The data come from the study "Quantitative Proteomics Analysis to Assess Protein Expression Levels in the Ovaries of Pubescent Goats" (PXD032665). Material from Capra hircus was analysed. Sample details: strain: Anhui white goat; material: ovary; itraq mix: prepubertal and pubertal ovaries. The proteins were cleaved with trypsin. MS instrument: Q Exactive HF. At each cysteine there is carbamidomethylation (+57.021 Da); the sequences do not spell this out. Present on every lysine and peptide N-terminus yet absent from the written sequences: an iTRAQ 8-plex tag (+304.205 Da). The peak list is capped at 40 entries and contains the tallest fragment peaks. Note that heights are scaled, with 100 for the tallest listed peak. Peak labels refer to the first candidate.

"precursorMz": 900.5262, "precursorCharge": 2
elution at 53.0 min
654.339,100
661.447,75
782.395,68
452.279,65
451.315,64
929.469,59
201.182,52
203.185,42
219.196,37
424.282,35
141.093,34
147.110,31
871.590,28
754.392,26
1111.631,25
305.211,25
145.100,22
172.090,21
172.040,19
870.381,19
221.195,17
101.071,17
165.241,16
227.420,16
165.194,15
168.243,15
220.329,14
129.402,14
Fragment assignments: 101.071 -> imm(Q), 305.211 -> tag ion, 424.282 -> a1, 451.315 -> y1, 452.279 -> b1, 654.339 -> b3, 661.447 -> y3, 782.395 -> b4, 871.590 -> y5, 929.469 -> b5
Leading candidate: FSDQFPLPLK
Certainty: 99%
Close rivals: nothing close
Modifications: only the fixed ones | Share of listed intensity explained: 55% | Backbone bonds with an ion: 6 of 9 | Measured neutral mass: 1799.038 Da